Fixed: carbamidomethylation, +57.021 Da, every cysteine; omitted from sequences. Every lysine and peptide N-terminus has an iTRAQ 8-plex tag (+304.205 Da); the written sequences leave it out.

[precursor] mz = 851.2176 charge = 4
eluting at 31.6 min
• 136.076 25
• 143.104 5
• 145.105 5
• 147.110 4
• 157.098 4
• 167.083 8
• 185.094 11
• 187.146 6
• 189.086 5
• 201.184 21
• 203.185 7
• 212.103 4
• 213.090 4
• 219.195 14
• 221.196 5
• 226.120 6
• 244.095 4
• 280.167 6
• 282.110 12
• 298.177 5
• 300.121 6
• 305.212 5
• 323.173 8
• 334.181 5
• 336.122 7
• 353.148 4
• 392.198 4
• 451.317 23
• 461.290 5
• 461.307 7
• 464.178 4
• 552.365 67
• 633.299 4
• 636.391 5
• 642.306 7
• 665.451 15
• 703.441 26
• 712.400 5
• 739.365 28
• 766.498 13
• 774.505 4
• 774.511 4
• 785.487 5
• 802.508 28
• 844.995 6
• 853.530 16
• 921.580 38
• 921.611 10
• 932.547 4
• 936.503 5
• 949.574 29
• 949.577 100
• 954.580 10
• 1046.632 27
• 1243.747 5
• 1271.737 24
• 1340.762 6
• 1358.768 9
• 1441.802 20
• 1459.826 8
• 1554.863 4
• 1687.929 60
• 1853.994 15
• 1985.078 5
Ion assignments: 451.317 y1 +K, 552.365 y2 +T, 665.451 y3 +I, 766.498 y4 +T, 853.530 y5 +S, 954.580 y6 +T, 461.307 b1 +R, 703.441 b3 +LE, 802.508 b4 +V, 949.577 b5 +F, 1046.632 b6 +P, 1271.737 b8 +PQ, 1358.768 b9 +S, 1459.826 b10 +T, 1687.929 b12 +LD, 936.503 b14(2+) +PS, 1985.078 b15 +I, 785.487 b4-17, 932.547 b5-17, 1340.762 b9-18, 1441.802 b10-18, 1853.994 b14-18, 774.511 a4, 921.580 a5, 1243.747 a8, 157.098 int PS-28, 167.083 int PS-18, 185.094 int PS, 189.086 int ST, 226.120 int PQ, 244.095 int DQ, 280.167 int PSI-18, 282.110 int DPS-18, 298.177 int PSI, 300.121 int DPS, 323.173 int PPQ, 336.122 int YGD, 464.178 int YGDQ, 642.306 int PQSTLD, 136.076 imm(Y), 305.212 intact tag
Best match: RLEVFPPQSTLDPSIYGDQTSTITK
Conf.: 0.99
Next best: none in contention
Formula: C138[13C]14H245N37[15N]2O48
Mass error: +2.2 ppm
Matched intensity: 78%
Cleavages seen: 17 of 24
Residues the ladder does not order: L2-E3, P7-Q8, L11-D12, P13-S14, Y16-Q19

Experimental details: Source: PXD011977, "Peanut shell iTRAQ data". The biological source of the sample is Arachis hypogaea. Protease used: trypsin. Data were collected on TripleTOF 5600.